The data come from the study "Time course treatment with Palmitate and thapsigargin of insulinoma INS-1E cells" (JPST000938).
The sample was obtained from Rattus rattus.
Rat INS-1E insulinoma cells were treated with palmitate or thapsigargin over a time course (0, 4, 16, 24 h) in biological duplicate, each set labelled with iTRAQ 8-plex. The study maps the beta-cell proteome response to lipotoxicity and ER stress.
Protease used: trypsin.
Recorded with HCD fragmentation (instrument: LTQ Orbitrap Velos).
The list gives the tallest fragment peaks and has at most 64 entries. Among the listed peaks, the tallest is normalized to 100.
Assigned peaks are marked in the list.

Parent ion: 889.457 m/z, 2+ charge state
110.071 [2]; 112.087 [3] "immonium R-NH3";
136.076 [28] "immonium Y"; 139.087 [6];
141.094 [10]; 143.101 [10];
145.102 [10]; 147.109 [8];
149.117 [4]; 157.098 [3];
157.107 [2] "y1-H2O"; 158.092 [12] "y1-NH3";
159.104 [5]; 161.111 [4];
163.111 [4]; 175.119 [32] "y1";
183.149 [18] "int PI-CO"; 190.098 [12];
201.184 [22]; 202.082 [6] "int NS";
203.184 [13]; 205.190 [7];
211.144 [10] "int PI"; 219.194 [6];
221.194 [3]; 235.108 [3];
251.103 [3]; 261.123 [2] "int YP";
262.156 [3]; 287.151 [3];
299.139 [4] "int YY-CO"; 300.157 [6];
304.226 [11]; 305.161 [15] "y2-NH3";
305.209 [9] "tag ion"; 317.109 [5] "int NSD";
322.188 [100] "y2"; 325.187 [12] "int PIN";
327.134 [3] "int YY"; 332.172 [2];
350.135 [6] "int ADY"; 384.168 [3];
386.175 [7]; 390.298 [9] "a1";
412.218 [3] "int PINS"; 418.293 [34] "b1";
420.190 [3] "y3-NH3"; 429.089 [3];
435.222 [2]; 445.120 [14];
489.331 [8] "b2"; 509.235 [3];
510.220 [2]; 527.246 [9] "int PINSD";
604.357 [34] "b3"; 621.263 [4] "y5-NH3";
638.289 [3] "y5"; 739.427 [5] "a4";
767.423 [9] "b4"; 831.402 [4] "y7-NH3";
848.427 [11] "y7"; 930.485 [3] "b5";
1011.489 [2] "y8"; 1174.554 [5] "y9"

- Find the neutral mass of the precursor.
  The calculation (m/z − 1.00728) × 2 returns 1776.899 Da.

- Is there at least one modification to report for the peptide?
  Yes, it bears an iTRAQ 8-plex tag on the N-terminus.

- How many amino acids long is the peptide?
  The peptide is 12 residues long.

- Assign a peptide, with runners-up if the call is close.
  (itraq8)-LADYYPINSDFR
Est. probability: 99%

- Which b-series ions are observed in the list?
  b1, b2, b3, b4 and b5.

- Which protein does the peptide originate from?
  Electrogenic sodium bicarbonate cotransporter 1 (Slc4a4, Q9JI66, Rattus norvegicus), residues 607 to 618.

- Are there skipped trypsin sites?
  It has none.